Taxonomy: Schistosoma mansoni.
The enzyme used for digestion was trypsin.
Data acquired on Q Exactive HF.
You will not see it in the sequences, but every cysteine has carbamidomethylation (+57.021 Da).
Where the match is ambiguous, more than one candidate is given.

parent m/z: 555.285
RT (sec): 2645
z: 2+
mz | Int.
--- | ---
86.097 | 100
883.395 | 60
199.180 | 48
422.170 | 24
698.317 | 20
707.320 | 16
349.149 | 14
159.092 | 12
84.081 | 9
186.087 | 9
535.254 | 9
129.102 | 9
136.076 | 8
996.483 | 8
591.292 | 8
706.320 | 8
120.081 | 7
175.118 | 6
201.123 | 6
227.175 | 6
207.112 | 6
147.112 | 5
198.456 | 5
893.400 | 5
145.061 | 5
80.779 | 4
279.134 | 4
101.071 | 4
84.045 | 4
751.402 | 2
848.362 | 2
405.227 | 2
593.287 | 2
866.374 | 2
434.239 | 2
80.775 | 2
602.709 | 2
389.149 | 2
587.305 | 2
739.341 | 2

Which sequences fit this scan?
LIGQYLCDK
Assignment confidence: 99%
Also possible: none found

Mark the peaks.
84.045 (Q-17 immonium), 84.081 (K-17 immonium), 86.097 (L/I immonium), 101.071 (Q immonium), 129.102 (y1-18), 136.076 (Y immonium), 147.112 (y1), 186.087 (int(GQ)), 199.180 (a2), 227.175 (b2), 349.149 (int(GQY)), 389.149 (int(LCD)), 422.170 (y3), 535.254 (y4), 698.317 (y5), 866.374 (y7-17), 883.395 (y7), 996.483 (y8)

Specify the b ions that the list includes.
b2.